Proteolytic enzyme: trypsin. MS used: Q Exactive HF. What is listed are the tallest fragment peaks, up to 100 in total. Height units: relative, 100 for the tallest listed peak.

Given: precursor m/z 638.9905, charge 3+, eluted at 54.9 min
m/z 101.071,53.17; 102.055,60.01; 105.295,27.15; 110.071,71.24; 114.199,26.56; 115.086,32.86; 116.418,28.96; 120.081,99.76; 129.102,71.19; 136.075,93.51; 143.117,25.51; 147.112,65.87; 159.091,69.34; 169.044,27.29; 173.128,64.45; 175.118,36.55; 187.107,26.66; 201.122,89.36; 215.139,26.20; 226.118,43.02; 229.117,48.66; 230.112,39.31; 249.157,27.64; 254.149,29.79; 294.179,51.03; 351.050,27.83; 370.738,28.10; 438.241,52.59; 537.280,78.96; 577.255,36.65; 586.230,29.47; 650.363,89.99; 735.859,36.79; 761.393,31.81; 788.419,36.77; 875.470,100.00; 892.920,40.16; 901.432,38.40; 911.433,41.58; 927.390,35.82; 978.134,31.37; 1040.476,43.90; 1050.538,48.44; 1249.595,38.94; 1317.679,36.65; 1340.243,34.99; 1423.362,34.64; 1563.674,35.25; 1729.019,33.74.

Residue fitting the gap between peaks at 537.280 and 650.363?
The gap equals 113.083 and corresponds to leucine or isoleucine (L/I), which has a residue mass of 113.084.

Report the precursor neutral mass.
The calculation (m/z − 1.00728) × 3 returns 1913.950 Da.

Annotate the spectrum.
101.071 -> imm. Q; 102.055 -> imm. E; 110.071 -> imm. H; 120.081 -> imm. F; 129.102 -> y1-18; 147.112 -> y1; 159.091 -> imm. W; 173.128 -> a2; 201.122 -> b2; 226.118 -> int(PQ); 294.179 -> y2; 438.241 -> y7(2+); 537.280 -> y4; 650.363 -> y5; 761.393 -> y6-17; 875.470 -> y7; 892.920 -> y15-17(2+); 901.432 -> y15(2+); 911.433 -> b8; 1040.476 -> b9; 1249.595 -> y10

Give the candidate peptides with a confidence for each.
1) ISLNHTMNEPQIGWFK (prob. 0.99)

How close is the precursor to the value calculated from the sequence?
m/z (calc) = 638.9892; error = +2.0 ppm.